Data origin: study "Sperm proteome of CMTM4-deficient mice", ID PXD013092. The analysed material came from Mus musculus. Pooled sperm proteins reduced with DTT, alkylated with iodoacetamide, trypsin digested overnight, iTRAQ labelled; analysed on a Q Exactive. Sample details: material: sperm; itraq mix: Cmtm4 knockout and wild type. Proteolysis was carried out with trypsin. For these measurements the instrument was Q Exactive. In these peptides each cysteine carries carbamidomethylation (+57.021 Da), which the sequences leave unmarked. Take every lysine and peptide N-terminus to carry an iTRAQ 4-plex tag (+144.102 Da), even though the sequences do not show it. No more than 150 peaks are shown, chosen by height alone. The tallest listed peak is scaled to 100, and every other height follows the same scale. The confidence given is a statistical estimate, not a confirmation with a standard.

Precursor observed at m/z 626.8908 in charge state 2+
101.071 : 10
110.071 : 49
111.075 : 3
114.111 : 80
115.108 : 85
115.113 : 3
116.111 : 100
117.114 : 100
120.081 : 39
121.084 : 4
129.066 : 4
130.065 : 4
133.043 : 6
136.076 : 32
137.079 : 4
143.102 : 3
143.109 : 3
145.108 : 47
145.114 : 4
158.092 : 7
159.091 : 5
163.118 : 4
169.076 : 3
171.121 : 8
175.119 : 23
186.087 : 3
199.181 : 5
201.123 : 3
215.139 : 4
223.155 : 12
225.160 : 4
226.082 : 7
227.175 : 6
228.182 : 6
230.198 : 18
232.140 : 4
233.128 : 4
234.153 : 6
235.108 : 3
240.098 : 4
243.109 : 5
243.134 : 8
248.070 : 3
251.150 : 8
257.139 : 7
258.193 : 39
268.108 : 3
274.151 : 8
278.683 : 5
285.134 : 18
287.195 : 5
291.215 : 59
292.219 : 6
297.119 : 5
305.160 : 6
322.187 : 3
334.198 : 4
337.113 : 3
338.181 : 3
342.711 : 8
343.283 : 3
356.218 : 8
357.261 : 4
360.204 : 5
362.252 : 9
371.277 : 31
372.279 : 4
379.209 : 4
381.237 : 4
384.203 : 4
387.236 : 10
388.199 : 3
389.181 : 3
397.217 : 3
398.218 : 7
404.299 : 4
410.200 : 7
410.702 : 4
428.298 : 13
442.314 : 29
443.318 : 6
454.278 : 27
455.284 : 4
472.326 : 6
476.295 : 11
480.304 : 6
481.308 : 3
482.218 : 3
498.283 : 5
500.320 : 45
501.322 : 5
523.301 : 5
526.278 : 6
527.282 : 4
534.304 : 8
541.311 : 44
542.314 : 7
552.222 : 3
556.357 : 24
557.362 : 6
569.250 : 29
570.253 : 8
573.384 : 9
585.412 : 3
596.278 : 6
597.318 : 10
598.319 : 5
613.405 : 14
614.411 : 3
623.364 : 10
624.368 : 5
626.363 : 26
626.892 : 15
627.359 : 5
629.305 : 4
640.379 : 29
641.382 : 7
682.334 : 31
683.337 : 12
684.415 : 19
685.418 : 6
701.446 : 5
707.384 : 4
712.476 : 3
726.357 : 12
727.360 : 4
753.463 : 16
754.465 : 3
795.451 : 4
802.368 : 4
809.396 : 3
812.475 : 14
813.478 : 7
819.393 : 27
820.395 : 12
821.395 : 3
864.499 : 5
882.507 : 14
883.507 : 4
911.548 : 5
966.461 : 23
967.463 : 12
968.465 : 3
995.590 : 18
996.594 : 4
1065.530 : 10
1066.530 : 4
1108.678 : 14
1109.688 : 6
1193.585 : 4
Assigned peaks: y1 (291.215), y2 (454.278), y3 (541.311), y4 (640.379), y5 (753.463), y6 (882.507), y7 (995.590), b1 (258.193), b2 (371.277), b3 (500.320), b4 (613.405), b5 (712.476), y3-H2O (523.301), y6-H2O (864.499), a1 (230.198), a2 (343.283), a3 (472.326), a4 (585.412), prec^2+ (626.892), internal-LEI (356.218), internal-LEIV (455.284), imm(Y) (136.076), tag ion (145.108), reporter (114.111), reporter (115.108), reporter (115.113), reporter (116.111), reporter (117.114), imm(Y) isotope (137.079), y1 isotope (292.219), b2 isotope (372.279), b3 isotope (501.322), y3 isotope (542.314), b4 isotope (614.411), y4 isotope (641.382), y5 isotope (754.465), y6 isotope (883.507), y7 isotope (996.594)
Interpretation: LLEIVSYK [0.99]
Modified residues: only the fixed ones
Precursor error: -0.9 ppm
Share of listed intensity explained: 50%
Bonds covered: 7 of 7
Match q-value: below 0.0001
Protein's organism: Mus musculus
Order not shown by the fragments: none